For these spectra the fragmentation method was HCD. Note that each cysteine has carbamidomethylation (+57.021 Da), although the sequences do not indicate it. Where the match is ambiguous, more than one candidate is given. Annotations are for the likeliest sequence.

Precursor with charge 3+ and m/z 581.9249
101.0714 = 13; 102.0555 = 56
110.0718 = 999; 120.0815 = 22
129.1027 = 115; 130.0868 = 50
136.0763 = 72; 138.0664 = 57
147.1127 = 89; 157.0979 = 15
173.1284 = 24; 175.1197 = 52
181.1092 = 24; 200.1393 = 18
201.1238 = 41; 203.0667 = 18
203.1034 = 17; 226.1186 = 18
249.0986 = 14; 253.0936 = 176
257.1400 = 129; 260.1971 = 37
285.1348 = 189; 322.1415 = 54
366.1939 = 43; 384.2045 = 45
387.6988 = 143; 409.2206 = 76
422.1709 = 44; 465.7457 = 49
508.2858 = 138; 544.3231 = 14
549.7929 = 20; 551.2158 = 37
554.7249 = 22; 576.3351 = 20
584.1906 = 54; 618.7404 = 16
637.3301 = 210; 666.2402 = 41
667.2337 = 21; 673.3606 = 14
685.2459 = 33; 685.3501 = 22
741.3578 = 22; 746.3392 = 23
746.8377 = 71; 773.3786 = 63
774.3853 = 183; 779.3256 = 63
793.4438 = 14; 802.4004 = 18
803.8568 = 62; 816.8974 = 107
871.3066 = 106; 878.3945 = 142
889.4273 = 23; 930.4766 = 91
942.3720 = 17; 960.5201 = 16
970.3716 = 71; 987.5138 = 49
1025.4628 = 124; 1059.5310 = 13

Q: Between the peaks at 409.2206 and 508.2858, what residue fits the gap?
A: Difference 99.0652, in line with valine (V) (residue mass 99.0684).

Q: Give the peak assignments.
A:
175.1197	y1
409.2206	y3
508.2858	y4
637.3301	y5
774.3853	y6
387.6988	y6++
930.4766	y8
465.7457	y8++
1059.5310	y9
746.3392	y13++
803.8568	y14++
253.0936	b2
584.1906	b5
685.2459	b6
871.3066	b8
970.3716	b9
618.7404	b11++
667.2337	b6-H2O
129.1027	internal GV-CO
157.0979	internal GV
203.0667	internal DS
102.0555	imm. E
110.0718	imm. H
120.0815	imm. F

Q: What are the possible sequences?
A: HDSEDTEGVHEVFSR (99%)

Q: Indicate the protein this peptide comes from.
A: Heat shock protein 105 kDa (HSPH1, Q92598), residues 408 to 422.

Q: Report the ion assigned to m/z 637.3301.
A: At m/z 637.3301 the ion is y5, which denotes the last 5 residues (EVFSR), charge 1+.